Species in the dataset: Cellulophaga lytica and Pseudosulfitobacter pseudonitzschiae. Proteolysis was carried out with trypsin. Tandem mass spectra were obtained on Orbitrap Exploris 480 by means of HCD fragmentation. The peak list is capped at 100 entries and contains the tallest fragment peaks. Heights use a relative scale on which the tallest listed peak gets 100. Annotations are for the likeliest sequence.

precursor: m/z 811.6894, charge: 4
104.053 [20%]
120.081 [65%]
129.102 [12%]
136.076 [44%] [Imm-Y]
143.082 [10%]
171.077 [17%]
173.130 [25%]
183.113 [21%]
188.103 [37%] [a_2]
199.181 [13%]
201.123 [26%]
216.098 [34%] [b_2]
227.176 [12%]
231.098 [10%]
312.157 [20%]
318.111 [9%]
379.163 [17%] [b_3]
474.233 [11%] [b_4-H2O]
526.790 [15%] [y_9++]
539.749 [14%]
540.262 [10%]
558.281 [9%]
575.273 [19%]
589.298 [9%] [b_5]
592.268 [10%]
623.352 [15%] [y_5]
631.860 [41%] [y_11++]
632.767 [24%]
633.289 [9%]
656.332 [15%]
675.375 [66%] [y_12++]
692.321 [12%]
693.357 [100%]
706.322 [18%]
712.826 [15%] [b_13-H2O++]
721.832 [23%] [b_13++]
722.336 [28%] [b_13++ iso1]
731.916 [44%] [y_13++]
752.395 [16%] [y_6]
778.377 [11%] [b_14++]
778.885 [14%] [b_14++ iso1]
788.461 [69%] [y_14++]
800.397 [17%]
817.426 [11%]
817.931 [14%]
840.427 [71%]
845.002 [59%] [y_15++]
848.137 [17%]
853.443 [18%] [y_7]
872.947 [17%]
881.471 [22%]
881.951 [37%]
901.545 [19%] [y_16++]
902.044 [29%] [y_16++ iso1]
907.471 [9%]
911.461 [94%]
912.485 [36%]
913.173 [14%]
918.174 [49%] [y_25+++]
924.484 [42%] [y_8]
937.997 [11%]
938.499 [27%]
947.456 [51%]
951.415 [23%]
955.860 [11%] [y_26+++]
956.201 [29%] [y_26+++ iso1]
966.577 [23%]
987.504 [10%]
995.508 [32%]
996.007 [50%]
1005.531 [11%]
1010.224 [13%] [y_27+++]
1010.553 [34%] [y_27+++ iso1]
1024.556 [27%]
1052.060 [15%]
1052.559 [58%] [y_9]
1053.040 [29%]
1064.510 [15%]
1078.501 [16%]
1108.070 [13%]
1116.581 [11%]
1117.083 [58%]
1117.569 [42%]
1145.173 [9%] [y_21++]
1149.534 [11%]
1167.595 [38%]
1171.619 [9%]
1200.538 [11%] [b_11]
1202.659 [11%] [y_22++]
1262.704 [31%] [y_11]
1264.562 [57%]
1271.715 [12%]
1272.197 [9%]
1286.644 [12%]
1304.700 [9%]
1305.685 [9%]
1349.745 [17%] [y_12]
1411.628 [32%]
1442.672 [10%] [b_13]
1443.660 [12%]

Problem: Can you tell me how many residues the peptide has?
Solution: Number of residues: 29.

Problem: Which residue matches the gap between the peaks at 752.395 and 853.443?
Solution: Difference 101.048, in line with threonine (T) (residue mass 101.048).

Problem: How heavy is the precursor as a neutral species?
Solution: It comes to 3242.728 Da, via (m/z − 1.00728) × 4.

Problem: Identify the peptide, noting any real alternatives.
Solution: NTYLPNHDTSGLEILILSPLKATEYTLAR
Estimated confidence: near certain

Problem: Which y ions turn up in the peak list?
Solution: y5, y6, y7, y8, y9, y11, y12, y13, y14, y15, y16, y21, y22, y25, y26 and y27.

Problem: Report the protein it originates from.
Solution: Isocitrate dehydrogenase [NADP] (Celly_0015, F0RFA8, Cellulophaga lytica), residues 499 to 527.

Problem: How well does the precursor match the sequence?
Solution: The calculated m/z equals 811.6869; accordingly, the error equals +3.0 ppm.

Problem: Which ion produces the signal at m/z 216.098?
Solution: The peak at m/z 216.098 is the ion b_2, which here means the first 2 residues (NT), charge 1+.